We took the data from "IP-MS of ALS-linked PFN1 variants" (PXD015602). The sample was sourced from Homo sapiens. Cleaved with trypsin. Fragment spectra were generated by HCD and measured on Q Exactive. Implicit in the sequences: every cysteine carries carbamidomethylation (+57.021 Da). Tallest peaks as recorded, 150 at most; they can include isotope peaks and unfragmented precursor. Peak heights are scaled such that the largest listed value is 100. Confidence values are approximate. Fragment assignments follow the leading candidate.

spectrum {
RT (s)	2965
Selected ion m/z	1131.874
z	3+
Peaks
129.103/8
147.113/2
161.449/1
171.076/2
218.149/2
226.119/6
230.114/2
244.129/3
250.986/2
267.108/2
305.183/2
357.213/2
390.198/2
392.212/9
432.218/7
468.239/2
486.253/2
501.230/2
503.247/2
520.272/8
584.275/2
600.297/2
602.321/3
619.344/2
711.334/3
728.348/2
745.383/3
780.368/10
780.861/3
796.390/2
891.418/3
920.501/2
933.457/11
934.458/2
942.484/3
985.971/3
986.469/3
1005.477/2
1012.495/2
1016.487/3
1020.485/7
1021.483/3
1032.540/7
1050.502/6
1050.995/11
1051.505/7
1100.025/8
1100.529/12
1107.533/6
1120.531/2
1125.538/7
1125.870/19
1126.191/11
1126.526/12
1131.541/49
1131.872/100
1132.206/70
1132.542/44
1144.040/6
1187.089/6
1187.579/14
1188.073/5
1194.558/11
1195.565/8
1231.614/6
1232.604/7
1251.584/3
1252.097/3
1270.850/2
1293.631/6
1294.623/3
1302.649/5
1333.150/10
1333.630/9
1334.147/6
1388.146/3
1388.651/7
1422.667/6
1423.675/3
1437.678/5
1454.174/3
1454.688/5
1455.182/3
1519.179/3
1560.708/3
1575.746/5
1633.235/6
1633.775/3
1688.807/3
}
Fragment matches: [(129.103, "y1-H2O"), (147.113, "y1"), (218.149, "y2"), (226.119, "b2-H2O"), (230.114, "internal TQ"), (244.129, "b2"), (267.108, "internal EH"), (305.183, "y3"), (357.213, "b3"), (392.212, "y4"), (468.239, "b4-H2O"), (486.253, "b4"), (503.247, "y5-NH3"), (520.272, "y5"), (600.297, "b5"), (602.321, "y6-NH3"), (619.344, "y6"), (711.334, "b6-NH3"), (728.348, "b6"), (780.368, "y15^2"), (796.390, "b13^2"), (891.418, "b7"), (933.457, "y9"), (934.458, "y9 isotope"), (985.971, "b16^2"), (986.469, "b16^2 isotope"), (1020.485, "y10"), (1021.483, "y10 isotope"), (1050.502, "b17^2"), (1050.995, "b17^2 isotope"), (1051.505, "b17^2 2nd isotope"), (1100.025, "b18^2"), (1100.529, "b18^2 isotope"), (1107.533, "y11"), (1125.538, "parent-H2O^3"), (1125.870, "parent-NH3^3"), (1131.541, "parent^3"), (1131.872, "parent^3 isotope"), (1132.206, "parent^3 2nd isotope"), (1132.542, "parent^3 3rd isotope"), (1187.089, "y22^2"), (1194.558, "y12"), (1195.565, "y12 isotope"), (1251.584, "y23^2"), (1252.097, "y23^2 isotope"), (1293.631, "y13"), (1333.150, "y24^2"), (1388.146, "y25-H2O^2"), (1388.651, "y25-NH3^2"), (1422.667, "y14"), (1423.675, "y14 isotope"), (1454.174, "y26^2"), (1454.688, "y26^2 isotope"), (1455.182, "y26^2 2nd isotope")]
Interpretation: KDIENQYETQITQIEHEVSSSGQEVQSSAK with an M+1 precursor
Chance of being right: 55%
Other candidates: KDIENQYETQITQ[+0.9840]IEHEVSSSGQEVQSSAK 20%; KDIENQYETQ[+0.9840]ITQIEHEVSSSGQEVQSSAK 5%
Organism: Homo sapiens